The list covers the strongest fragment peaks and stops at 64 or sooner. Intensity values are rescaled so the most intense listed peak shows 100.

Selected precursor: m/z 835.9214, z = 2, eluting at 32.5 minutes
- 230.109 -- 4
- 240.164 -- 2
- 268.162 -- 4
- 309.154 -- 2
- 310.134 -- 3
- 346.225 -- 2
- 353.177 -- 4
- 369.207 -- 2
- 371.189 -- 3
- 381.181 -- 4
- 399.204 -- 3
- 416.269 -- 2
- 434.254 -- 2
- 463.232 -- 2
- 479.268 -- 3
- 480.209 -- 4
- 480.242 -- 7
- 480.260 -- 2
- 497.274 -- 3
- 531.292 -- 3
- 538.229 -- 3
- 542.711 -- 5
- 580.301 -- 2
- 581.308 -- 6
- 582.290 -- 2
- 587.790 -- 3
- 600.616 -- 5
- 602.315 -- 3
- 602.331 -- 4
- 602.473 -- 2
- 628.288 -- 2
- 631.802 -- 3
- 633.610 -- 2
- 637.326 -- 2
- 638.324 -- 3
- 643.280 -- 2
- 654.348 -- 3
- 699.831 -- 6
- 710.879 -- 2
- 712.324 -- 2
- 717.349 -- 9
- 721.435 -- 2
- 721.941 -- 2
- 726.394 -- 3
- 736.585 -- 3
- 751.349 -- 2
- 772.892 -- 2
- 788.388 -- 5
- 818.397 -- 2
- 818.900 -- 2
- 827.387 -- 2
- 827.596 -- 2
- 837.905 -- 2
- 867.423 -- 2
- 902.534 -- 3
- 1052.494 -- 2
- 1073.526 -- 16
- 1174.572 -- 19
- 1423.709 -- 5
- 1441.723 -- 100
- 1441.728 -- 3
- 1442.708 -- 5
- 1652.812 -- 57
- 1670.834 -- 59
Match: QTPAVTGDLADADALGR, probability 99%
Elemental formula: C69H115N21O27
Monoisotopic mass: 1669.8271 Da
Intensity explained: 38%
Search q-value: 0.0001
Taxon: Caulobacter vibrioides
Measured neutral mass: 1669.828 Da
Ion assignments:
- 230.109 -- 4 <b2>
- 240.164 -- 2 <unassigned>
- 268.162 -- 4 <unassigned>
- 309.154 -- 2 <b3-H2O>
- 310.134 -- 3 <b3-NH3>
- 346.225 -- 2 <unassigned>
- 353.177 -- 4 <unassigned>
- 369.207 -- 2 <unassigned>
- 371.189 -- 3 <unassigned>
- 381.181 -- 4 <b4-NH3>
- 399.204 -- 3 <unassigned>
- 416.269 -- 2 <y4>
- 434.254 -- 2 <unassigned>
- 463.232 -- 2 <unassigned>
- 479.268 -- 3 <b5-H2O>
- 480.209 -- 4 <unassigned>
- 480.242 -- 7 <b5-NH3>
- 480.260 -- 2 <unassigned>
- 497.274 -- 3 <b5>
- 531.292 -- 3 <y5>
- 538.229 -- 3 <unassigned>
- 542.711 -- 5 <unassigned>
- 580.301 -- 2 <b6-H2O>
- 581.308 -- 6 <unassigned>
- 582.290 -- 2 <unassigned>
- 587.790 -- 3 <y12^2+>
- 600.616 -- 5 <unassigned>
- 602.315 -- 3 <unassigned>
- 602.331 -- 4 <y6>
- 602.473 -- 2 <unassigned>
- 628.288 -- 2 <unassigned>
- 631.802 -- 3 <unassigned>
- 633.610 -- 2 <unassigned>
- 637.326 -- 2 <y13^2+>
- 638.324 -- 3 <b7-NH3>
- 643.280 -- 2 <unassigned>
- 654.348 -- 3 <unassigned>
- 699.831 -- 6 <unassigned>
- 710.879 -- 2 <unassigned>
- 712.324 -- 2 <unassigned>
- 717.349 -- 9 <y7>
- 721.435 -- 2 <unassigned>
- 721.941 -- 2 <unassigned>
- 726.394 -- 3 <unassigned>
- 736.585 -- 3 <unassigned>
- 751.349 -- 2 <unassigned>
- 772.892 -- 2 <unassigned>
- 788.388 -- 5 <y8>
- 818.397 -- 2 <unassigned>
- 818.900 -- 2 <unassigned>
- 827.387 -- 2 <unassigned>
- 827.596 -- 2 <unassigned>
- 837.905 -- 2 <unassigned>
- 867.423 -- 2 <unassigned>
- 902.534 -- 3 <unassigned>
- 1052.494 -- 2 <b11-NH3>
- 1073.526 -- 16 <y11>
- 1174.572 -- 19 <y12>
- 1423.709 -- 5 <y15-H2O>
- 1441.723 -- 100 <unassigned>
- 1441.728 -- 3 <y15>
- 1442.708 -- 5 <unassigned>
- 1652.812 -- 57 <unassigned>
- 1670.834 -- 59 <precursor>

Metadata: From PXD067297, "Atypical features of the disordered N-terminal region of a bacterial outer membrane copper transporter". The sample material stems from Caulobacter vibrioides NA1000. Sample conditions: strain: NA1000; medium: PYE. The sample was digested using trypsin. The mass spectrometer was timsTOF Pro.